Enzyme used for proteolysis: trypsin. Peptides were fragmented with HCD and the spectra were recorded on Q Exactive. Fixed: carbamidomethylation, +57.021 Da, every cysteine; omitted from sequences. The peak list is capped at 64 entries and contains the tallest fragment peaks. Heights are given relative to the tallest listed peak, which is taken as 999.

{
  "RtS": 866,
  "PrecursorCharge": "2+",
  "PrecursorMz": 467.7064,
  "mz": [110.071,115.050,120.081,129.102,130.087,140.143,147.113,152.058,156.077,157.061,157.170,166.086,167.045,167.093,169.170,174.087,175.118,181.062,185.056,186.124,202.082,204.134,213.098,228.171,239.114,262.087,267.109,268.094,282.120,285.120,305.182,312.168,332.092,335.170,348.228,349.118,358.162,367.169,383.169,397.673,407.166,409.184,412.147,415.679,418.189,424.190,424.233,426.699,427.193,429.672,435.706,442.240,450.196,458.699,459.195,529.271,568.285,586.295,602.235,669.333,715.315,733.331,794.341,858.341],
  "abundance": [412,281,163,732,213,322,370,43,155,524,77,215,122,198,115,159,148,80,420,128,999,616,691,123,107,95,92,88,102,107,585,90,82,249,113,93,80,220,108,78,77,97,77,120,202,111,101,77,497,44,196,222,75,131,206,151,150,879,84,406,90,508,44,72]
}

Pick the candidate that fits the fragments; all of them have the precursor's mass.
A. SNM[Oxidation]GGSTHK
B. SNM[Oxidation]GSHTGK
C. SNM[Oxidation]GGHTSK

Candidate B. For the b and y ions, the match counts are 8 for A, 11 for B and 8 for C.

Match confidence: 0.99
Matched peaks:
110.071	imm H
129.102	y1-18
130.087	y1-17
147.113	y1
174.087	a2
185.056	b2-17
186.124	y2-18
202.082	b2
204.134	y2
239.114	int HT
262.087	int NM[Oxidation]
282.120	int GSH
285.120	b3-64
305.182	y3
332.092	b3-17
335.170	y7-64^2
349.118	b3
358.162	y7-18^2
367.169	y7^2
383.169	int GSHT
415.679	y8-17^2
424.190	y8^2
424.233	y4-18
435.706	precursor-64^2
442.240	y4
458.699	precursor-18^2
459.195	precursor-17^2
529.271	y5
568.285	y6-18
586.295	y6
669.333	y7-64
715.315	y7-18
733.331	y7